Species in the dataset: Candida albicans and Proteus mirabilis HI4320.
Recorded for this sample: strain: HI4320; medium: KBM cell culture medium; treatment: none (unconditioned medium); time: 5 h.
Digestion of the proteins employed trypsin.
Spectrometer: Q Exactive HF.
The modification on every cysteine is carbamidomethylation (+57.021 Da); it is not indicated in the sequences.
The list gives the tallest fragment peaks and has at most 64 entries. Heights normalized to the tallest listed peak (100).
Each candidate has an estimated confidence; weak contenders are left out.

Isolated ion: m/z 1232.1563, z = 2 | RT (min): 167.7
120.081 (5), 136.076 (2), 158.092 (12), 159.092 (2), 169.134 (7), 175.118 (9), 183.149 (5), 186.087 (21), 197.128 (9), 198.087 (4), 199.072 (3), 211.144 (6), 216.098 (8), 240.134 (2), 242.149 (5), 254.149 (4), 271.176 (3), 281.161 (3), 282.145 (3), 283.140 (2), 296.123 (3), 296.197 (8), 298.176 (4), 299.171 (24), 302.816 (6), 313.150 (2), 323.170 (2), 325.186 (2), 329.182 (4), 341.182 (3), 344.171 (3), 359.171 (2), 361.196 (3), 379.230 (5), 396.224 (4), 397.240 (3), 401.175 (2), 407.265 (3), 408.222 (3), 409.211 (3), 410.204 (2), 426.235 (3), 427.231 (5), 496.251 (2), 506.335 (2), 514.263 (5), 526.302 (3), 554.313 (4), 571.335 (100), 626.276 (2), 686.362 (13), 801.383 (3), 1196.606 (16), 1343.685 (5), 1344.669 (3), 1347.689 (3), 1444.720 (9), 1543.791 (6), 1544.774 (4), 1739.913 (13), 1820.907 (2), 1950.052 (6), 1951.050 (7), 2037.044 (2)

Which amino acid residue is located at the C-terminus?
Arginine, i.e. R.

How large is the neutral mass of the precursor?
Result 2462.298 Da; calc: (m/z − 1.00728) × 2.

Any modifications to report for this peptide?
None.

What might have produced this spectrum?
NAIQSPLPVVTFPANIDDPIWR
Estimated confidence: 0.99

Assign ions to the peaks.
ion	m/z
immonium F	120.081
a2	158.092
immonium W	159.092
int. PV-28	169.134
y1	175.118
int. PL-28	183.149
b2	186.087
int. PV	197.128
int. QS-18	198.087
int. PL	211.144
int. QS	216.098
int. IQ	242.149
a3	271.176
b3-18	281.161
b3-17	282.145
int. PAN	283.140
int. PVV	296.197
int. SPL	298.176
b3	299.171
int. QSP	313.150
int. IQS	329.182
y2-17	344.171
y2	361.196
int. PANI	396.224
int. PLPV	407.265
b4-17	410.204
int. IQSP	426.235
b4	427.231
b5-18	496.251
int. PLPVV	506.335
b5	514.263
y4-17	554.313
y4	571.335
int. PANIDD	626.276
y5	686.362
y6	801.383
y10	1196.606
y11	1343.685
y12	1444.720
y13	1543.791
y15	1739.913
y17	1950.052
y17 isotope	1951.050

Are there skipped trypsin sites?
None.

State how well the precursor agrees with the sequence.
Theoretical m/z 1232.1552; mass error +0.9 ppm.